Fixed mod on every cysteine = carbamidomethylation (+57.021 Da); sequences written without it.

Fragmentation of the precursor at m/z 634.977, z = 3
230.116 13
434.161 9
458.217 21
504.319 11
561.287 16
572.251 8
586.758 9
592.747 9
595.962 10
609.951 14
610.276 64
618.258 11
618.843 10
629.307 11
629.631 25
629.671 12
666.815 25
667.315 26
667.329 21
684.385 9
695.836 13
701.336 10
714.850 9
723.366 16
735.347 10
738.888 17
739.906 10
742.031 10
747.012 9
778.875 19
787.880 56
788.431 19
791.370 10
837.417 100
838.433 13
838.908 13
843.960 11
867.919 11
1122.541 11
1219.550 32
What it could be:
* TQVEILPQGHES(ph)PIFK [fairly high]
Formula: C83H132N21O28P
Theoretical neutral mass: 1901.9288 Da
Intensity explained: 63%
Species: Homo sapiens
Precursor neutral mass: 1901.909 Da
Specificity: one end was not made by the enzyme
Matched peaks: 504.319 [y4], 1219.550 [y10], 610.276 [y10^2+], 666.815 [y11^2+], 723.366 [y12^2+], 787.880 [y13^2+], 837.417 [y14^2+], 230.116 [b2], 458.217 [b4], 684.385 [b6], 561.287 [y10-H3PO4^2+], 714.850 [y12-NH3^2+], 738.888 [y13-H3PO4^2+], 778.875 [y13-H2O^2+], 788.431 [y14-H3PO4^2+], 629.307 [prec-NH3^3+], 667.315 [y11^2+ 13C]

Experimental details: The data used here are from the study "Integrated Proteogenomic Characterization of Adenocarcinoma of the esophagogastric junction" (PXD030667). Organism: Homo sapiens. Proteogenomic study of adenocarcinoma of the esophagogastric junction (AEG), profiling the proteome and phosphoproteome of tumor tissues and paired normal adjacent tissues from 103 untreated patients. Tumor versus normal differences and proteomic subtypes of tumors were examined. Proteins were subjected to digestion with trypsin. Which instrument? autoflex.